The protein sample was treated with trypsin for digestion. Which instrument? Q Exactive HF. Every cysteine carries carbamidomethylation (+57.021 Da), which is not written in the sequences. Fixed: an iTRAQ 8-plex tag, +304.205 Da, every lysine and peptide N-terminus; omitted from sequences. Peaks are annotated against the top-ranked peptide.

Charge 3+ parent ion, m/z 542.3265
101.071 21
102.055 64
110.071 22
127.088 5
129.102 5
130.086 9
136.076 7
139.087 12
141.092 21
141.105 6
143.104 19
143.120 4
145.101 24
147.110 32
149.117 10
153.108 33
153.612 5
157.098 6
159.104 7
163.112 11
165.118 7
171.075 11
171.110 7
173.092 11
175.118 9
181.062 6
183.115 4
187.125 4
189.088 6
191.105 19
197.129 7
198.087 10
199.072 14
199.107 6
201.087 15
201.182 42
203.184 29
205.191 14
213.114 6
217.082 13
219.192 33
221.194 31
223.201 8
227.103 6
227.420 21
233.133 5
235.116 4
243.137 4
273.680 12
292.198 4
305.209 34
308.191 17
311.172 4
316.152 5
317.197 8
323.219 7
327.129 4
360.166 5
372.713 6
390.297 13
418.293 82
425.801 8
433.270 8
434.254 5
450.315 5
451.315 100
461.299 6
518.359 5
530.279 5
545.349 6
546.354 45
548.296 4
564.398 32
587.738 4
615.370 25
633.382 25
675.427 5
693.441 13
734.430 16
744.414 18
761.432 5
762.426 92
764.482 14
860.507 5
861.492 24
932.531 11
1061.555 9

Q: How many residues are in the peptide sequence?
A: 9 residues in total.

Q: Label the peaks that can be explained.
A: y_1 +K = 451.315 | y_2 +L = 564.398 | y_3 +E = 693.441 | y_4 +A = 764.482 | b_1 +L = 418.293 | b_2 +Q = 546.354 | b_3 +S = 633.382 | b_4 +E = 762.426 | b_5 +V = 861.492 | b_6 +A = 932.531 | y_3-18 = 675.427 | b_3-18 = 615.370 | b_4-18 = 744.414 | a_1 = 390.297 | a_2 = 518.359 | a_4 = 734.430 | imm(Q) = 101.071 | imm(E) = 102.055 | intact tag = 305.209

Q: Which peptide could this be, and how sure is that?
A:
- LQSEVAELK (secure)

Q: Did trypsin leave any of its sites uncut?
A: No site was missed.

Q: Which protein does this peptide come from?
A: IST1 homolog (IST1, A0A452DRI6), residues 110 to 118.